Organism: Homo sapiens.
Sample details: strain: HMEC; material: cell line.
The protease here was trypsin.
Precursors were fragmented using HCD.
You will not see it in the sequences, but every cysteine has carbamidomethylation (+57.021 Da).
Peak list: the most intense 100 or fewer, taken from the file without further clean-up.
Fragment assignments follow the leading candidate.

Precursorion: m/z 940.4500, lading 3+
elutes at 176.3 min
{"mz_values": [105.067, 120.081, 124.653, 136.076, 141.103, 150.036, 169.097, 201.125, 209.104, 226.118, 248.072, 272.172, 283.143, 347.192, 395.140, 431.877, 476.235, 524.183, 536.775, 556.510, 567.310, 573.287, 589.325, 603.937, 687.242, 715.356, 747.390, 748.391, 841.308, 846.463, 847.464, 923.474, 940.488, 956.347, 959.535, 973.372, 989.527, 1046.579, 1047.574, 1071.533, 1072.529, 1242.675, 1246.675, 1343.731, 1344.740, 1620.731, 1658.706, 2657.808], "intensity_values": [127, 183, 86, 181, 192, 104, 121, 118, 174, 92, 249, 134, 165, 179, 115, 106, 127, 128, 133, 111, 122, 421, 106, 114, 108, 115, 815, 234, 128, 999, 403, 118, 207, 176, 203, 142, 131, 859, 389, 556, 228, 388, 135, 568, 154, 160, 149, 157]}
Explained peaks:
  120.081 imm(F)
  136.076 imm(Y)
  141.103 PA-CO internal
  169.097 PA internal
  201.125 SI internal
  226.118 PAG internal
  248.072 b2
  283.143 ANP internal
  347.192 y3
  395.140 b3
  476.235 y4
  524.183 b4
  589.325 y5
  687.242 b5
  747.390 y7
  748.391 y7 isotope
  841.308 b7-H2O
  846.463 y8
  847.464 y8 isotope
  923.474 y18++
  956.347 b8-NH3
  959.535 y9
  973.372 b8
  1046.579 y10
  1047.574 y10 isotope
  1246.675 y12
  1343.731 y13
  1344.740 y13 isotope
Ranking: {"SCFEYTANPAGYNPSISIVGTLEAEK as its M+1 isotope": "90%"}
Modifications: only the fixed ones
Elemental formula: C124H188N30O43S
Theoretical neutral mass: 2817.3167 Da
Intensity explained: 66%
Backbone bonds with an ion: 14 of 25
Protein: Integrin alpha-6 (ITGA6, P23229)
Order taken from the database: S1-C2, T6-N8, P9-N13, S15-I16, G20-T21, A24-K26